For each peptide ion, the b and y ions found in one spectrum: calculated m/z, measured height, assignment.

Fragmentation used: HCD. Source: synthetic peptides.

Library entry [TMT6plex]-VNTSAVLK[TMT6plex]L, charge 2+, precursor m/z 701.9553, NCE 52
[329.239,999] b1
[443.282,699] b2
[489.360,390] y2
[544.329,450] b3
[602.444,190] y3
[631.361,869] b4
[701.512,40] y4
[702.398,490] b5
[801.467,140] b6

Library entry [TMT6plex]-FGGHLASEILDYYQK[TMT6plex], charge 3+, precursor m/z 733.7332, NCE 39
[314.674,999] b4^2
[334.202,10] y3^2
[371.216,579] b5^2
[376.276,460] y1
[377.239,20] b1
[406.734,589] b6^2
[434.260,20] b2
[450.250,340] b7^2
[491.282,320] b3
[504.334,470] y2
[514.772,569] b8^2
[571.314,110] b9^2
[627.856,20] b10^2
[628.340,709] b4
[667.398,390] y3
[685.369,90] b11^2
[741.424,160] b5
[812.462,120] b6
[830.461,280] y4
[899.494,30] b7
[945.488,270] y5
[1028.536,80] b8
[1058.572,160] y6
[1141.620,20] b9
[1171.656,50] y7
[1369.731,30] b11
[1387.731,20] y9

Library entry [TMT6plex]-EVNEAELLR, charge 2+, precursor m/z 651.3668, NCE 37
[175.119,999] y1
[288.203,99] y2
[359.213,321] b1
[401.287,185] y3
[458.281,148] b2
[530.330,49] y4
[572.324,185] b3
[601.367,222] y5
[701.367,358] b4
[730.409,74] y6
[772.404,259] b5
[844.452,148] y7
[901.446,925] b6
[943.521,333] y8
[1014.531,296] b7
[1127.615,247] b8

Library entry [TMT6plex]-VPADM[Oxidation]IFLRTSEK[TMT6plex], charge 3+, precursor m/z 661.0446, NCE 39
[253.163,25] y2^2
[329.239,999] b1
[376.276,262] y1
[425.253,25] y5^2
[481.795,50] y6^2
[497.328,37] b3
[505.318,62] y2
[555.329,50] y7^2
[592.350,162] y3
[611.871,75] y8^2
[612.355,412] b4
[644.868,25] b9^2
[685.389,75] y9^2
[693.398,237] y4
[695.392,112] b10^2
[759.391,75] b5
[826.948,150] y12^2
[849.499,12] y5
[872.475,62] b6
[1109.652,12] y7

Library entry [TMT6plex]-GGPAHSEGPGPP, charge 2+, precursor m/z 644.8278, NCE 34
[116.071,50] y1
[213.123,999] y2
[270.145,120] y3
[344.213,40] b2
[367.198,280] y4
[368.701,110] b6^2
[424.219,230] y5
[433.222,110] b7^2
[461.733,480] b8^2
[510.259,140] b9^2
[512.303,200] b4
[538.770,679] b10^2
[553.262,10] y6
[587.296,160] b11^2
[640.294,20] y7
[649.362,250] b5
[736.394,110] b6
[777.353,20] y8
[865.437,210] b7
[922.458,280] b8
[1019.511,10] b9
[1076.532,200] b10

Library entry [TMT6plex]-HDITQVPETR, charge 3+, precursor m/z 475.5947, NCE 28
[175.119,20] y1
[241.632,70] b2^2
[251.635,260] y4^2
[276.167,150] y2
[298.174,140] b3^2
[301.169,20] y5^2
[348.698,130] b4^2
[367.229,30] b1
[405.209,40] y3
[412.727,340] b5^2
[415.722,20] y7^2
[462.261,70] b6^2
[482.256,210] b2
[502.262,999] y4
[595.340,150] b3
[601.330,180] y5
[696.388,100] b4
[729.389,120] y6
[824.446,160] b5
[830.437,70] y7
[923.515,40] b6

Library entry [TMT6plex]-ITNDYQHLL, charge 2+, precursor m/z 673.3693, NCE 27
[245.186,6] y2
[343.254,3] b1
[382.245,42] y3
[510.303,3] y4
[551.280,301] b7^2
[607.822,223] b8^2
[673.367,999] y5
[836.435,15] b5
[964.494,93] b6
[1101.553,6] b7

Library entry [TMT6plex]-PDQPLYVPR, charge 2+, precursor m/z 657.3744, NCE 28
[175.119,90] y1
[272.172,170] y2
[371.240,40] y3
[442.250,999] b2
[534.303,30] y4
[570.308,220] b3
[647.388,20] y5
[744.440,180] y6
[780.445,120] b5
[872.499,619] y7
[943.509,170] b6
[987.526,30] y8
[1042.577,200] b7
[1139.630,30] b8

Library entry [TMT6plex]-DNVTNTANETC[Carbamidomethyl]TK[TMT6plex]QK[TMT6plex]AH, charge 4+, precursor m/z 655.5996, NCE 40
[156.077,390] y1
[227.114,100] y2
[345.197,180] b1
[390.917,10] y6^3
[444.260,10] y7^3
[459.240,999] b2
[477.943,40] y8^3
[535.348,80] y5^2
[558.308,809] b3
[558.971,20] y10^3
[584.372,80] y3
[585.872,100] y6^2
[616.333,30] y12^3
[659.356,460] b4
[665.887,180] y7^2
[712.430,80] y4
[716.411,250] y8^2
[773.399,350] b5
[780.932,120] y9^2
[798.428,20] b15^3
[837.953,230] y10^2
[873.472,70] y11^2
[874.447,110] b6
[923.996,30] y12^2
[945.484,40] b7
[981.017,20] y13^2
[1059.527,10] b8

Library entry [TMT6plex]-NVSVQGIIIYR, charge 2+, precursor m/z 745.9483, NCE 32
[175.119,649] y1
[338.182,80] y2
[344.213,450] b1
[443.282,420] b2
[451.266,110] y3
[530.314,250] b3
[564.350,70] y4
[629.382,240] b4
[734.456,250] y6
[757.441,260] b5
[814.462,599] b6
[862.515,320] y7
[927.546,719] b7
[961.583,190] y8
[1040.630,659] b8
[1048.615,999] y9
[1147.683,490] y10
[1153.714,310] b9
[1316.778,270] b10

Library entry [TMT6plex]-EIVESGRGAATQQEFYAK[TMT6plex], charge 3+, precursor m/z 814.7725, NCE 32
[359.213,583] b1
[376.276,500] y1
[447.313,583] y2
[472.297,333] b2
[500.785,333] b7^2
[529.296,83] b8^2
[571.365,250] b3
[610.376,500] y3
[650.857,166] b11^2
[700.408,416] b4
[714.886,166] b12^2
[757.445,583] y4
[778.915,250] b13^2
[828.439,83] y13^2
[843.436,999] b14^2
[844.461,166] b6
[871.955,583] y14^2
[886.487,333] y5
[916.971,416] b15^2
[936.476,333] y15^2
[986.010,416] y16^2
[998.502,250] b16^2
[1014.546,166] y6
[1034.021,166] b17^2
[1042.552,500] y17^2
[1142.604,749] y7